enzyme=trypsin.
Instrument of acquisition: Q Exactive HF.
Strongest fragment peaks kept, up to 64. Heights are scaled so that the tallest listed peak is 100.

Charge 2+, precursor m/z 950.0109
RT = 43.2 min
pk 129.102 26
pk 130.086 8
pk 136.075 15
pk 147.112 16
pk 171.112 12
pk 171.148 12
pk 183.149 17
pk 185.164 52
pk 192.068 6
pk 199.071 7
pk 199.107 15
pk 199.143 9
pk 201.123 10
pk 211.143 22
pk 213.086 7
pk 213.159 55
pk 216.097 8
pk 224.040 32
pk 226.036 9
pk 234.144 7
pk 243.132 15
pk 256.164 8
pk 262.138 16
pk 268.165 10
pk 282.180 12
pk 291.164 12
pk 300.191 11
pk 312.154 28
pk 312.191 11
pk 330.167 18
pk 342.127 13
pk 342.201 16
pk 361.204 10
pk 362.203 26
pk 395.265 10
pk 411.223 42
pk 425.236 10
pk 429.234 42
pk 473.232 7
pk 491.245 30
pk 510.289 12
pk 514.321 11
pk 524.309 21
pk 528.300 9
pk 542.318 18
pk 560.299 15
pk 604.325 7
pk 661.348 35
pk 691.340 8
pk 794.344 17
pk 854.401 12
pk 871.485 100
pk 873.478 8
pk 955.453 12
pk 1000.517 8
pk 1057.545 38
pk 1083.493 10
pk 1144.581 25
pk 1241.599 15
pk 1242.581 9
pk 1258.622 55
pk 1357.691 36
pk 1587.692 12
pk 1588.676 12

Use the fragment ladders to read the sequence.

With a charge of 2+, the precursor at m/z 950.0109 amounts to 1898.007 Da as a neutral molecule.

From a start of water plus a proton (19.018), the y ions read from the C-terminal end:
y1 147.112: +128.094 = K
y2 234.144: +87.032 = S
y3 291.164: +57.020 = G
y4 362.203: +71.039 = A
y5 491.245: +129.042 = E
y6 604.325: +113.080 = L/I
y7 661.348: +57.023 = G
y9 871.485: +210.137 = a mass that would fit L/I + P
y ion 1057.545: +186.060 = a mass that would fit W, or A + D, or E + G
y ion 1144.581: +87.036 = S
y ion 1258.622: +114.041 = N
y ion 1357.691: +99.069 = V
Between the last y ion and the whole peptide (MH+): 541.32 = a gap that this step does not resolve

b ladder, read from the N-terminal end, beginning with a proton (1.007):
b2 213.159: +212.152 = a mass that would fit L/I + V
b3 342.201: +129.042 = E
b4 429.234: +87.033 = S
b5 542.318: +113.084 = L/I

The steps fix [gap 212.152]ESLVNS[gap 186.060][gap 210.137]GLEAGSK, where a mass stands for residues that they leave open. Each L may be isoleucine.

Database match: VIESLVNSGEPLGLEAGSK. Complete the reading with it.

Gap 212.152 -> VI (212.152)
Gap 186.060 -> GE (186.064)
Gap 210.137 -> PL (210.137)
Total: 1898.000 Da calculated, 1898.007 Da from the precursor.

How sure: 0.99
Annotated peaks: 129.102 (y1-H2O), 130.086 (y1-NH3), 147.112 (y1), 171.112 (LG internal), 185.164 (a2), 201.123 (SL internal), 213.159 (b2), 216.097 (AGS internal), 234.144 (y2), 243.132 (IE internal), 268.165 (PLG internal), 282.180 (SLV-H2O internal), 291.164 (y3), 300.191 (SLV internal), 312.154 (IES-H2O internal), 330.167 (IES internal), 342.201 (b3), 362.203 (y4), 411.223 (b4-H2O), 429.234 (b4), 473.232 (y5-H2O), 491.245 (y5), 510.289 (PLGLE internal), 514.321 (a5), 524.309 (b5-H2O), 542.318 (b5), 604.325 (y6), 661.348 (y7), 871.485 (y9), 1057.545 (y11), 1144.581 (y12), 1241.599 (y13-NH3), 1258.622 (y13), 1357.691 (y14)
Likely also present: LPTPDEYQTYMAQVDK (2+, m/z 949.95): 211.143 (b2), 262.138 (y2), 312.191 (b3), 361.204 (y3), 560.299 (y5), 691.340 (y6), 854.401 (y7), 955.453 (y8), 1587.692 (y13)